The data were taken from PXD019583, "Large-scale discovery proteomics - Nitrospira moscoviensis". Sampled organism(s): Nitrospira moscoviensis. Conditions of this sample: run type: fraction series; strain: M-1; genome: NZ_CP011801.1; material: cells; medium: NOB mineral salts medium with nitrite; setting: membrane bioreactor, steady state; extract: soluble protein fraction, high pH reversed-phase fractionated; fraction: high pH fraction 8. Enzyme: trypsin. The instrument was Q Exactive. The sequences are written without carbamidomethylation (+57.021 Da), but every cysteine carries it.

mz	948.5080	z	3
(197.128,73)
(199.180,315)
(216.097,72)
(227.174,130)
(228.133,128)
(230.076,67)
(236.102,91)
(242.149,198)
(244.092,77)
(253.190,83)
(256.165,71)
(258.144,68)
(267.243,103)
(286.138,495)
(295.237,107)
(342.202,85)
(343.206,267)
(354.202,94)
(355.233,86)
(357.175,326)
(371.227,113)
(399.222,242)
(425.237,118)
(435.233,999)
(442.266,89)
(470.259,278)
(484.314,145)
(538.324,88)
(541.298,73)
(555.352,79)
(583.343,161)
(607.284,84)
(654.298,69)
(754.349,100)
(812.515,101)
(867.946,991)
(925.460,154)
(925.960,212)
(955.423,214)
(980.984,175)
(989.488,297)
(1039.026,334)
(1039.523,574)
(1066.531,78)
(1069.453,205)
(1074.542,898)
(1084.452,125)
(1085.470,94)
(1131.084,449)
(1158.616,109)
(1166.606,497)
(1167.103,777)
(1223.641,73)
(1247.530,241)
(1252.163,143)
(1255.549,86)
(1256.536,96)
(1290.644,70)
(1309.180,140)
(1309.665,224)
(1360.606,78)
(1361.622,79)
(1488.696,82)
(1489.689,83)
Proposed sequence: LLDGLAIAVQDGTAAQMYAESILRPAR (confidence 0.90)
Mods: none; Calculated mass: 2842.5011 Da; Error: +0.4 ppm; Protein match: Solute-binding protein family 3/N-terminal domain-containing protein (NITMOv2_3202, A0A0K2GF71); Residues: 202-228; Order not fixed by the main ion series: G12-E20, S21-R24, P25-R27
Explained peaks: y3 343.206; y7 812.515; y16(2+) 867.946; y17(2+) 925.460; y18(2+) 989.488; y19(2+) 1039.026; y20(2+) 1074.542; y21(2+) 1131.084; y22(2+) 1166.606; y25(2+) 1309.180; b2 227.174; b3 342.202; b4 399.222; b6 583.343; y10-17 1158.616; y18-17(2+) 980.984; a2 199.180; a4 371.227; a6 555.352; internal-QD-28 216.097; internal-VQ 228.133; internal-GLA 242.149; internal-QD 244.092; internal-AIA 256.165; internal-LDG 286.138; internal-GLAI 355.233; internal-DGLA 357.175; y17(2+) isotope 925.960; y19(2+) isotope 1039.523; y22(2+) isotope 1167.103